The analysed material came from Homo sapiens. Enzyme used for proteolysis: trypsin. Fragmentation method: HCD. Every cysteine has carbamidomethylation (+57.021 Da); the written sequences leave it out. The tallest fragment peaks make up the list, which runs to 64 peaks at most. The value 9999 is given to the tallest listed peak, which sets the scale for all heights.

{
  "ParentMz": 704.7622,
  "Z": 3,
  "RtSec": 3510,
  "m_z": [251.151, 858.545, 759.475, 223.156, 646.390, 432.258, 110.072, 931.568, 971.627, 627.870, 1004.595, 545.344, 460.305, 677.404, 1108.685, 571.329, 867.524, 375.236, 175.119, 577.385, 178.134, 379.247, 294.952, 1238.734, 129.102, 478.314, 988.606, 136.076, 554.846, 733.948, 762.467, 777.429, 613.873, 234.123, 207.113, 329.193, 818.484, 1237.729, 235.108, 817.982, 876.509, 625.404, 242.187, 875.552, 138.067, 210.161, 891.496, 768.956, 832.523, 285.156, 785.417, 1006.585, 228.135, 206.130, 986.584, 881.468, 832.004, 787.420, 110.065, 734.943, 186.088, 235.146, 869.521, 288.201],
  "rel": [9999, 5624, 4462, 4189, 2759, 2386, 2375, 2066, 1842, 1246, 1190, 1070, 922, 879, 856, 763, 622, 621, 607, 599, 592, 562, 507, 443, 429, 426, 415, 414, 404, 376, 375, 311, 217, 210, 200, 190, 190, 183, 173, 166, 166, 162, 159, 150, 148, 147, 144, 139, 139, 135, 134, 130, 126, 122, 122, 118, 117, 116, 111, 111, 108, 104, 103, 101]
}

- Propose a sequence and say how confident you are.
  HLKVVGQIEHLVITLGSLR
Match confidence: 0.99

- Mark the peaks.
  H immonium	110.072
y1+	175.119
internal-GQ	186.088
a2+	223.156
internal-LK	242.187
b2+	251.151
internal-VGQ	285.156
y2+	288.201
y3+	375.236
b3+	379.247
y4+	432.258
b4-H2O+	460.305
b4+	478.314
y5+	545.344
y10++	554.846
b10++	571.329
b5+	577.385
b11++	627.870
y6+	646.390
b12++	677.404
b13++	733.948
y7+	759.475
b7+	762.467
y15++	817.982
y15++ isotope	818.484
b15-H2O++	832.004
y8+	858.545
y16++	867.524
b16++	869.521
b8+	875.552
y17++	931.568
y9+	971.627
b9-H2O+	986.584
b9+	1004.595
y10+	1108.685
y11+	1237.729

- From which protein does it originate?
  Nuclear receptor-interacting protein 3 (NRIP3, Q9NQ35), residues 161 to 179.

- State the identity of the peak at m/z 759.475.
  m/z 759.475 is y7+: the last 7 residues (ITLGSLR), charge 1+.

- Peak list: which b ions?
  b2, b3, b4, b5, b7, b8, b9, b10, b11, b12, b13 and b16.